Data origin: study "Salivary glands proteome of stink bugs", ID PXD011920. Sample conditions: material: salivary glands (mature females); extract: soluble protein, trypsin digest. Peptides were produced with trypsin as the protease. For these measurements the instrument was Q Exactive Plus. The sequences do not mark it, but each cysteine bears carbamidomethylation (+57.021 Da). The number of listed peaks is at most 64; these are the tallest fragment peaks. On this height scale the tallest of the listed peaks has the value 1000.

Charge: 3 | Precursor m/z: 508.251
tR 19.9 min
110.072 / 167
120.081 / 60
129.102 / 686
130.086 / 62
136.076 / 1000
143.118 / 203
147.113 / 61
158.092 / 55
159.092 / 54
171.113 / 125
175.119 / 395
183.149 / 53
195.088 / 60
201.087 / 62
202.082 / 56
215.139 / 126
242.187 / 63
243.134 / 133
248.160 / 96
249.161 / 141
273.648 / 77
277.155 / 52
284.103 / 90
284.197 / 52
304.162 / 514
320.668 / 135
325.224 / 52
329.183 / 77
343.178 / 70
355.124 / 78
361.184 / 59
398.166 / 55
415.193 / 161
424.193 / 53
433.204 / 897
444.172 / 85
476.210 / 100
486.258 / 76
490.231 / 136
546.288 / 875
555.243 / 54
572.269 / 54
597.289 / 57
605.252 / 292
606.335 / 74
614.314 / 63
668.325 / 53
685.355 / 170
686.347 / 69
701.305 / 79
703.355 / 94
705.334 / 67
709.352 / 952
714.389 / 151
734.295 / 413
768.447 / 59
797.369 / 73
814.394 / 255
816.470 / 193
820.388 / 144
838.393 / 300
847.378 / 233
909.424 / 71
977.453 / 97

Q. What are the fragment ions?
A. 175.119 y1 +R; 304.162 y2 +E; 433.204 y3 +E; 546.288 y4 +L; 273.648 y4(2+); 709.352 y5 +Y; 838.393 y6 +E; 909.424 y7 +A; 705.334 y11(2+); 242.187 b2 +IK; 486.258 b4 +ED; 614.314 b5 +Q; 685.355 b6 +A; 343.178 b6(2+); 814.394 b7 +E; 977.453 b8 +Y; 158.092 y1-NH3; 415.193 y3-H2O; 820.388 y6-H2O; 597.289 b5-NH3; 668.325 b6-NH3; 797.369 b7-NH3; 201.087 AE internal; 215.139 LE-CO internal; 243.134 LE internal; 249.161 YL-CO internal; 277.155 YL internal; 444.172 EDQA internal; 136.076 immonium Y

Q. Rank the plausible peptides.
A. IKEDQAEYLEER
Match confidence: 99%